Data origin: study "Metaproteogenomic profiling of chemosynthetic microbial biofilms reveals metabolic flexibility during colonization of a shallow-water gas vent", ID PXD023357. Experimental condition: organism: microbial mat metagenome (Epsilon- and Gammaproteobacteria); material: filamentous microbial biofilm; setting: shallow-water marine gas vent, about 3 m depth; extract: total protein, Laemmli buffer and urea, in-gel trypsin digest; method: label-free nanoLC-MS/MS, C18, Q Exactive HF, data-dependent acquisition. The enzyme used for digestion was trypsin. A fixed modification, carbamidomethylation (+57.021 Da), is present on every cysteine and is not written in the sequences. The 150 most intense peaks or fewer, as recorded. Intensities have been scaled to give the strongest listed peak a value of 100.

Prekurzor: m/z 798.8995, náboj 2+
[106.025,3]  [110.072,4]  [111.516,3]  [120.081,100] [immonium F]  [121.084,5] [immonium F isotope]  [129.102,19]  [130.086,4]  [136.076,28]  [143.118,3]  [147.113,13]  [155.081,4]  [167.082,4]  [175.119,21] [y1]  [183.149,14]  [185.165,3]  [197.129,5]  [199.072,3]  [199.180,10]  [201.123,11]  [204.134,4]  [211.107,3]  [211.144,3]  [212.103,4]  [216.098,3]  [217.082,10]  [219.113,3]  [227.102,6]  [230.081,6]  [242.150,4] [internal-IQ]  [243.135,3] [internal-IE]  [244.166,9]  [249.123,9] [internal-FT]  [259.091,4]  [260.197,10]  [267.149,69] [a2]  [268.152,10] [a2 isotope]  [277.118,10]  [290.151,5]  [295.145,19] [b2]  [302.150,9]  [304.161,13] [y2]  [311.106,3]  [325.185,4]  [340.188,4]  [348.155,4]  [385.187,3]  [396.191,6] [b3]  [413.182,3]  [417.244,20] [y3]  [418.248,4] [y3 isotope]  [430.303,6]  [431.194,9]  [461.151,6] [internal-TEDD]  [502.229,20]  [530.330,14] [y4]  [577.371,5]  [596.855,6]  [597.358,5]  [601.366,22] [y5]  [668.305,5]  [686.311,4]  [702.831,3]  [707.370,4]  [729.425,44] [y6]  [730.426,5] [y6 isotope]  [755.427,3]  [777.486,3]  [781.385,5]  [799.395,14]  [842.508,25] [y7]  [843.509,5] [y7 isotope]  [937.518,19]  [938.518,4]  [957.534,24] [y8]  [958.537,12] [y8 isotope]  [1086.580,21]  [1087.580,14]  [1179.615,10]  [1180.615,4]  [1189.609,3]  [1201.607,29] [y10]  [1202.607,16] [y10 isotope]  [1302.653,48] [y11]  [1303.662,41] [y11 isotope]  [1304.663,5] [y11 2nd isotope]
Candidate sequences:
- FFTEDDIQAIIER (confidence 0.95)
Modified residues: none | Calculated monoisotopic mass: 1595.7831 Da | Bonds covered: 10 of 12 | Order not shown by the fragments: E4-D5